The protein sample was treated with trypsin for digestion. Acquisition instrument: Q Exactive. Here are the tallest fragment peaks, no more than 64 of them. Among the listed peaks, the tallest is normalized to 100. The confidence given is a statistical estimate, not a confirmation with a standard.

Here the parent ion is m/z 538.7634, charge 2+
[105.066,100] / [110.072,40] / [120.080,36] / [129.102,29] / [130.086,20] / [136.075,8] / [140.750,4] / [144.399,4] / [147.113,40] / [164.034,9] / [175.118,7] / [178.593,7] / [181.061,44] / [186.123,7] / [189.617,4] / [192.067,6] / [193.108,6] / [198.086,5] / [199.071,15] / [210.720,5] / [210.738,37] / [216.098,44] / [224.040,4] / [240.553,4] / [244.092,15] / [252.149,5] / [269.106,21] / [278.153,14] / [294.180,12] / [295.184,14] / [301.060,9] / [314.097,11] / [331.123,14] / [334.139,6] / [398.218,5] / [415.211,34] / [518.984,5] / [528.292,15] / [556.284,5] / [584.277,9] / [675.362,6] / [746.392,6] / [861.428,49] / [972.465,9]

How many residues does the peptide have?
The peptide is 9 residues long.

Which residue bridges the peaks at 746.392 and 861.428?
The gap amounts to 115.036; the matching residue is aspartate (D) at residue mass 115.027.

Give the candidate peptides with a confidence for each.
- SQDAFLHMK, probability 0.99

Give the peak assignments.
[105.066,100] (?) / [110.072,40] (imm. H) / [120.080,36] (imm. F) / [129.102,29] (y1-H2O) / [130.086,20] (y1-NH3) / [136.075,8] (?) / [140.750,4] (?) / [144.399,4] (?) / [147.113,40] (y1) / [164.034,9] (?) / [175.118,7] (?) / [178.593,7] (?) / [181.061,44] (?) / [186.123,7] (?) / [189.617,4] (?) / [192.067,6] (?) / [193.108,6] (?) / [198.086,5] (b2-H2O) / [199.071,15] (b2-NH3) / [210.720,5] (?) / [210.738,37] (?) / [216.098,44] (b2) / [224.040,4] (?) / [240.553,4] (?) / [244.092,15] (internal QD) / [252.149,5] (?) / [269.106,21] (internal HM) / [278.153,14] (y2) / [294.180,12] (?) / [295.184,14] (?) / [301.060,9] (?) / [314.097,11] (b3-NH3) / [331.123,14] (b3) / [334.139,6] (internal DAF) / [398.218,5] (internal FLH) / [415.211,34] (y3) / [518.984,5] (?) / [528.292,15] (y4) / [556.284,5] (?) / [584.277,9] (?) / [675.362,6] (y5) / [746.392,6] (y6) / [861.428,49] (y7) / [972.465,9] (y8-NH3)